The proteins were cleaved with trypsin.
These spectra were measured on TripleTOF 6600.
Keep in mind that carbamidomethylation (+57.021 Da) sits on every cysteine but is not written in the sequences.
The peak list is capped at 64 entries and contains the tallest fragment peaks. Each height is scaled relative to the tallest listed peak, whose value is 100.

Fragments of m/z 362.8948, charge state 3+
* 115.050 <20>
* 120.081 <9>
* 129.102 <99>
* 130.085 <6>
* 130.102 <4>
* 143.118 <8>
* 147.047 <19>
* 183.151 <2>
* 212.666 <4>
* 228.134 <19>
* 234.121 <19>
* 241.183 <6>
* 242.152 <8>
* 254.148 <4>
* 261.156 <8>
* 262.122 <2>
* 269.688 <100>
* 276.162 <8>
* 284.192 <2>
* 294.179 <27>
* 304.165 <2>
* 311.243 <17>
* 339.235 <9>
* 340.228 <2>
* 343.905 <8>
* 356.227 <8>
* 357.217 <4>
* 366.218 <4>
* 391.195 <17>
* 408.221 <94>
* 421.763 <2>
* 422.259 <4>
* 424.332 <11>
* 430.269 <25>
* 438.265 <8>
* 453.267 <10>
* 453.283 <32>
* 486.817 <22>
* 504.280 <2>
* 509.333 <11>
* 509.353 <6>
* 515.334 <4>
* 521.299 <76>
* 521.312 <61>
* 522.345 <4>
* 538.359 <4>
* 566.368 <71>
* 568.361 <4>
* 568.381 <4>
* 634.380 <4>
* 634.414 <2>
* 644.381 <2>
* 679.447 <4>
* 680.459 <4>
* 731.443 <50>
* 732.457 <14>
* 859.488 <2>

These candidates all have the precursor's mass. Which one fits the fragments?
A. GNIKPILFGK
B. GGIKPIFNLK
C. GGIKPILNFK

Selected: C, GGIKPILNFK.

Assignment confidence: 0.99
Fragment ions:
115.050  b2
120.081  imm. F
129.102  y1-H2O
130.085  y1-NH3
130.102  y1-H2O isotope
228.134  b3
234.121  int(NF-CO)
261.156  y4(2+)
262.122  int(NF)
294.179  y2
339.235  int(IKP)
340.228  b7(2+)
356.227  b4
357.217  precursor-NH3(3+)
366.218  y6(2+)
391.195  y3-NH3
408.221  y3
421.763  y7-NH3(2+)
430.269  y7(2+)
438.265  int(PILN)
453.283  b5
486.817  y8(2+)
504.280  y4-NH3
515.334  y9(2+)
521.312  y4
566.368  b6
634.380  y5
679.447  b7
731.443  y6
732.457  y6 isotope